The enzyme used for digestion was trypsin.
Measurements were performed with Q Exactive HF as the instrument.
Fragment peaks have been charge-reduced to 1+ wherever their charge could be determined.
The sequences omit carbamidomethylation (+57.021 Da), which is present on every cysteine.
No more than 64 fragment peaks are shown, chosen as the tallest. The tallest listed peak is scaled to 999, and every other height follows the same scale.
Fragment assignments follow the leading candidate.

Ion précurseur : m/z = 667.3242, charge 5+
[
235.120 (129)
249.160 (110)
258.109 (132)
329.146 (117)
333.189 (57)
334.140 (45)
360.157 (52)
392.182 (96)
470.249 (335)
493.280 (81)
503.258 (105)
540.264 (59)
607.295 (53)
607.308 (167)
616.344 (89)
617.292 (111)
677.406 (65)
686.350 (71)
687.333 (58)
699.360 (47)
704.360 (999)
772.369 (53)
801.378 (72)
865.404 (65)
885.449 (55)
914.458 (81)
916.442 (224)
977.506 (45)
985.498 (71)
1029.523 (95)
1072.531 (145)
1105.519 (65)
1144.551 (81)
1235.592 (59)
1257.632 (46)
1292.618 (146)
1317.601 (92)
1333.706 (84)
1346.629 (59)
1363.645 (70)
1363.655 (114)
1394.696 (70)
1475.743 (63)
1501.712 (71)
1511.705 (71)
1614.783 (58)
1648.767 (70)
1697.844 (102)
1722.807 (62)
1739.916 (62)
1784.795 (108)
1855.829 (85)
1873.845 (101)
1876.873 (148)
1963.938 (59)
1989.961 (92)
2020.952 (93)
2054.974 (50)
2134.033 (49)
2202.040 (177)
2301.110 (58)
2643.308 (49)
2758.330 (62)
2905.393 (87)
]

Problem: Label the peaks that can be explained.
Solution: 333.19 -> y3 | 470.25 -> y4 | 607.31 -> y5 | 704.36 -> y6 | 916.44 -> y8 | 1029.52 -> y9 | 1144.55 -> y10 | 1257.63 -> y11 | 1394.70 -> y12 | 1963.94 -> y17 | 2020.95 -> y18 | 2134.03 -> y19 | 2643.31 -> y24 | 2758.33 -> y25 | 2905.39 -> y26 | 258.11 -> b3 | 329.15 -> b4 | 1363.66 -> b26++ | 686.35 -> y6-H2O | 687.33 -> y6-NH3 | 801.38 -> y7-H2O | 1475.74 -> y13-H2O | 235.12 -> internal PH | 334.14 -> internal FDA

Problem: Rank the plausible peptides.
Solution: GAEAVFDALTSHLGPEDEVHIDIPDPHHSAR [0.99]

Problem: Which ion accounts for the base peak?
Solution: That's y6 at m/z 704.360, in other words the last 6 residues (PHHSAR), charge 1+.

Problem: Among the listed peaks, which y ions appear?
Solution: y3, y4, y5, y6, y8, y9, y10, y11, y12, y17, y18, y19, y24, y25 and y26.